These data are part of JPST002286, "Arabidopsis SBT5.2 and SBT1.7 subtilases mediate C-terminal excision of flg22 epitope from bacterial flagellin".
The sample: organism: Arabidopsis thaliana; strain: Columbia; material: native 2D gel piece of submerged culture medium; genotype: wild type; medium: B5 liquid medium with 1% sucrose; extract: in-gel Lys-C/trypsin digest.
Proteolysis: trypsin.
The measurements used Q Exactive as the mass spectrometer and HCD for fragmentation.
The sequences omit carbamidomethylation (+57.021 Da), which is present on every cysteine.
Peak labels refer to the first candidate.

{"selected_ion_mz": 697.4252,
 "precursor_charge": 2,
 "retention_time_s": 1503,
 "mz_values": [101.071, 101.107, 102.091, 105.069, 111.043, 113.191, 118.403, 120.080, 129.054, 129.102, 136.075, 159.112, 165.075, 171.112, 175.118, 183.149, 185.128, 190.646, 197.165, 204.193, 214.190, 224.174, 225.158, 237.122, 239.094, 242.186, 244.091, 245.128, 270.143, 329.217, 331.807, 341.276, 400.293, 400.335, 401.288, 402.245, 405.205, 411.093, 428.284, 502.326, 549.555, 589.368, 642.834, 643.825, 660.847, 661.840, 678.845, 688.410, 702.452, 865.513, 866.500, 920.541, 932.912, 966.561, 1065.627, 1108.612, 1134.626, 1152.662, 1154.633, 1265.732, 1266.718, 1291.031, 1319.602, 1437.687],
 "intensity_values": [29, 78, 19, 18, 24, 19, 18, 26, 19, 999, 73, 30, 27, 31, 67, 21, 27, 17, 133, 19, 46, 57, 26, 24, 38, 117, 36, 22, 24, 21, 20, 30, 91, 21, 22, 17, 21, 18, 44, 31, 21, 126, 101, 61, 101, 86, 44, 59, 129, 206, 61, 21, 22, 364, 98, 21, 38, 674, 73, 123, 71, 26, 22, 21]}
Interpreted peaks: 175.118 -> y1 +R, 401.288 -> y3 +LI, 589.368 -> y5 +ST, 702.452 -> y6 +I, 865.513 -> y7 +Y, 966.561 -> y8 +T, 1065.627 -> y9 +V, 1152.662 -> y10 +S, 1265.732 -> y11 +I, 242.186 -> b2 +KI, 329.217 -> b3 +S, 428.284 -> b4 +V, 224.174 -> b2-H2O, 225.158 -> b2-NH3, 101.107 -> a1, 214.190 -> a2, 400.293 -> a4, 688.410 -> p-H2O++, 136.075 -> immonium Y
Proposed peptide: KISVTYISTLIR
ID confidence: 0.99
Formula: C64H112N16O18; Theoretical neutral mass: 1392.8341 Da; Explained intensity: 49%; Cleavages seen: 9 of 11; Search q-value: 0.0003; Measured neutral mass: 1392.836 Da